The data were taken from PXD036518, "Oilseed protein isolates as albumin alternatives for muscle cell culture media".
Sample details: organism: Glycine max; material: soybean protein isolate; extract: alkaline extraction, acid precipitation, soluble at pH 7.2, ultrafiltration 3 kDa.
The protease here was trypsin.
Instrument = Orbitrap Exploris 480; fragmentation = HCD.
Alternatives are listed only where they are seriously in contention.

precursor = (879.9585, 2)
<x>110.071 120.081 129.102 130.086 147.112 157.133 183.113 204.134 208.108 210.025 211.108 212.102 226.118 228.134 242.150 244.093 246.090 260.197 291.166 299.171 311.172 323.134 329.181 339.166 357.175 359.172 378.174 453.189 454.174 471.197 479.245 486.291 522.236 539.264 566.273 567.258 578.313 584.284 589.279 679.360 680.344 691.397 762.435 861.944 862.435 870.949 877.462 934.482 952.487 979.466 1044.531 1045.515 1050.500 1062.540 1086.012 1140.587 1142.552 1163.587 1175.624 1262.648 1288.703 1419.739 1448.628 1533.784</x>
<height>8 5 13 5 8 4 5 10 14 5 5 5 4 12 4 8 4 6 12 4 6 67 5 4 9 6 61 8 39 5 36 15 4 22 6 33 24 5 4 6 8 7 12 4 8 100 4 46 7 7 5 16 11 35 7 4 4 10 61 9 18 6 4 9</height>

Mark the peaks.
147.112 y1, 204.134 y2, 291.166 y3, 479.245 y5, 578.313 y6, 691.397 y7, 762.435 y8, 877.462 y9, 934.482 y10, 1062.540 y11, 1175.624 y12, 1288.703 y13, 1419.739 y14, 1533.784 y15, 226.118 b2, 471.197 b4, 584.284 b5, 129.102 y1-H2O, 130.086 y1-NH3, 1044.531 y11-H2O, 1045.515 y11-NH3, 208.108 b2-H2O, 323.134 b3-NH3, 453.189 b4-H2O, 454.174 b4-NH3, 566.273 b5-H2O, 567.258 b5-NH3, 679.360 b6-H2O, 680.344 b6-NH3, 979.466 b9-H2O, 1050.500 b10-H2O, 1163.587 b11-H2O, 1262.648 b12-H2O, 870.949 prec-H2O^2, 212.102 int PN, 242.150 int LQ, 244.093 int GDA, 246.090 int NM, 299.171 int LQG, 357.175 int GDAI, 359.172 int NMI

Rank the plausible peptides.
QPNMILQGDAIVTSSGK
ID confidence: near certain, 99%

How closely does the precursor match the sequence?
Against the calculated m/z of 879.9564, the error is +2.4 ppm.

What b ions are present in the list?
b2, b4 and b5.

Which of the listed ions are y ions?
y1, y2, y3, y5, y6, y7, y8, y9, y10, y11, y12, y13, y14 and y15.

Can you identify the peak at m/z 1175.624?
The peak at m/z 1175.624 comes from y12, that is, the last 12 residues (LQGDAIVTSSGK), charge 1+.